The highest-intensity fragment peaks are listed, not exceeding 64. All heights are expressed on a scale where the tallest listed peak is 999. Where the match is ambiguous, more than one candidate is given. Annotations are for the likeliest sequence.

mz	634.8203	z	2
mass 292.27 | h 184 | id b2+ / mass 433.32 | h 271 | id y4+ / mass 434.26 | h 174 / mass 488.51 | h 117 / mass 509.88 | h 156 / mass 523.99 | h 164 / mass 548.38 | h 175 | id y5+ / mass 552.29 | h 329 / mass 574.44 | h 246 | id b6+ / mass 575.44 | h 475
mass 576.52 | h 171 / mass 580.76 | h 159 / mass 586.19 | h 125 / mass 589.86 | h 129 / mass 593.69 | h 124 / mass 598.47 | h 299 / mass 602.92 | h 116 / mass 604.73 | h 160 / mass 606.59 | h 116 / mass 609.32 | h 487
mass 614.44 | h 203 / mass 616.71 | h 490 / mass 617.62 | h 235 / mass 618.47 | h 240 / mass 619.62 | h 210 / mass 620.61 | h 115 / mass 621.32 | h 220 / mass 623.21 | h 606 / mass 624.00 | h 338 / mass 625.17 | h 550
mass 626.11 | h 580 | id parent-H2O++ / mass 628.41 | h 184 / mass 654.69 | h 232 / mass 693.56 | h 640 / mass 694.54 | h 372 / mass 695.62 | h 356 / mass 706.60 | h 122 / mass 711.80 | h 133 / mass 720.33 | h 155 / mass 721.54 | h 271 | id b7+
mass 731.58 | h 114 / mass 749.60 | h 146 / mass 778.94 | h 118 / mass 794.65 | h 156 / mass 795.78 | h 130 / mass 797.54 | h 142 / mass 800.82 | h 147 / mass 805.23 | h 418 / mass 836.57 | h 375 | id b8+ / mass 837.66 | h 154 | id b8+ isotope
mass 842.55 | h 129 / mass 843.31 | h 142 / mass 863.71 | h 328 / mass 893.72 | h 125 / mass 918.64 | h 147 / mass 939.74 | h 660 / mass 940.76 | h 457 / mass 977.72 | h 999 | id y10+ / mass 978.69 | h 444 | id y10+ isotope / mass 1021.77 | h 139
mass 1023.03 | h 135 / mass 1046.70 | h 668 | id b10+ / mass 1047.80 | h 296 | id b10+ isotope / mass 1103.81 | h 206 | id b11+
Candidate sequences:
1. KYPGGAFDPLGF - 99%
Monoisotopic mass: 1267.6237 Da | Precursor error: +1.8 ppm | Matched intensity: 28% | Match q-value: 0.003 | Specificity: one end was not made by the enzyme

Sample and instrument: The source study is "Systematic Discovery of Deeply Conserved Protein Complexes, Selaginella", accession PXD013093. Sampled organism(s): Selaginella moellendorffii. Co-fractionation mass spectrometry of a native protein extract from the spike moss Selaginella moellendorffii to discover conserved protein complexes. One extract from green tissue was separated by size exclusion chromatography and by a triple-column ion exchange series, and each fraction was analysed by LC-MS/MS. Experimental condition: run type: fraction series; material: green tissue; extract: native protein extract, size exclusion chromatography; fraction: SEC fraction 06. Digestion of the proteins employed trypsin. Instrument: Orbitrap Fusion Lumos. Fragment masses are of low resolution, good to about 0.5 m/z.